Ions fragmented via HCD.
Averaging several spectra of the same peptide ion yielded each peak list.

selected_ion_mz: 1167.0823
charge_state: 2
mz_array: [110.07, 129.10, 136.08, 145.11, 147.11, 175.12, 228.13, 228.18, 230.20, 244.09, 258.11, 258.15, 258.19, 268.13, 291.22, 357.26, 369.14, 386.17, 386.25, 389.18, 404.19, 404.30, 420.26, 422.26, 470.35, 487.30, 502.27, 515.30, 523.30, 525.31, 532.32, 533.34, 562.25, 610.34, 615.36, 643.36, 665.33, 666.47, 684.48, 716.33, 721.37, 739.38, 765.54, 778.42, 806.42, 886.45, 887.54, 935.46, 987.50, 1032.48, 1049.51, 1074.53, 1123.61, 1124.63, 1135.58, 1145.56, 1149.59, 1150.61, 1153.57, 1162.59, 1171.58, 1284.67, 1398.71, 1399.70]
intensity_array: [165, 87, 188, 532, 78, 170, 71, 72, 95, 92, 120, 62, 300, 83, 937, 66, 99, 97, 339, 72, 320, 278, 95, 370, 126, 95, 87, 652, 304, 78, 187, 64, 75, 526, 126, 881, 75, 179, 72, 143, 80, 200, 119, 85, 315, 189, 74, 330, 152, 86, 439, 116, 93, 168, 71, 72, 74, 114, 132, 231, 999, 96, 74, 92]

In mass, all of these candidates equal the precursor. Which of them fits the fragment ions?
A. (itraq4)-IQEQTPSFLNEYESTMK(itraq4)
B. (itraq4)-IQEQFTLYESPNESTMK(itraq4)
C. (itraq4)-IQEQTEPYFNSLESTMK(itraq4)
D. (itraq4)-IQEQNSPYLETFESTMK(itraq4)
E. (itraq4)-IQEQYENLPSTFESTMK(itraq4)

E = (itraq4)-IQEQYENLPSTFESTMK(itraq4). How many b and y ions does each candidate match? 10 for A, 10 for B, 9 for C, 11 for D and 19 for E.

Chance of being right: 99%
Assignments: 136.08 (imm(Y)) | 145.11 (whole tag) | 228.13 (int NL) | 230.20 (a1) | 244.09 (int EN) | 258.11 (int QE) | 258.19 (b1) | 291.22 (y1) | 386.17 (int QEQ) | 386.25 (b2) | 422.26 (y2) | 487.30 (a3) | 515.30 (b3) | 523.30 (y3) | 562.25 (int PSTFE) | 610.34 (y4) | 615.36 (a4) | 643.36 (b4) | 721.37 (y5-H2O) | 739.38 (y5) | 778.42 (a5) | 806.42 (b5) | 886.45 (y6) | 935.46 (b6) | 987.50 (y7) | 1032.48 (b7-NH3) | 1049.51 (b7) | 1074.53 (y8) | 1145.56 (b8-NH3) | 1153.57 (y9-H2O) | 1162.59 (b8) | 1171.58 (y9) | 1284.67 (y10) | 1398.71 (y11) | 1399.70 (y11 13C)